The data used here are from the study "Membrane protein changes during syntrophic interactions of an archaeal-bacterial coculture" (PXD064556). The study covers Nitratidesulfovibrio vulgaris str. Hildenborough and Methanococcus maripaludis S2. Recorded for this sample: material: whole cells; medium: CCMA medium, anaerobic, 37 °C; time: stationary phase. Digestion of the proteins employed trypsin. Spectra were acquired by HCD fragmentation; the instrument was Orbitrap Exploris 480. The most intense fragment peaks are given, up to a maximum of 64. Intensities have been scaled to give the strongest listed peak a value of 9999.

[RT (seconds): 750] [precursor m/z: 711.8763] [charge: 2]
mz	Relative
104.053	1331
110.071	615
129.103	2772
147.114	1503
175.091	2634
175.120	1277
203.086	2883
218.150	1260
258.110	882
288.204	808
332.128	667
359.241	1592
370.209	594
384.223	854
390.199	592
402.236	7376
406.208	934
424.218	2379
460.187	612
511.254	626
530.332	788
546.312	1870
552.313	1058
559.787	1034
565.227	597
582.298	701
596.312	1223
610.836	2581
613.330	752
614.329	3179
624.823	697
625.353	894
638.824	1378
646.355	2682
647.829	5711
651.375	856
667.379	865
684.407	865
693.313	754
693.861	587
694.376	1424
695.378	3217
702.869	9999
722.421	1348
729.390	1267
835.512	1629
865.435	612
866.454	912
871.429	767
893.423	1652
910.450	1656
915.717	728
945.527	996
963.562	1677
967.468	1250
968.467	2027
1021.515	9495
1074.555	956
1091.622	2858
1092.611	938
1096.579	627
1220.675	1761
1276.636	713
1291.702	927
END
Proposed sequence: unidentified
Neutral mass: 1421.738 Da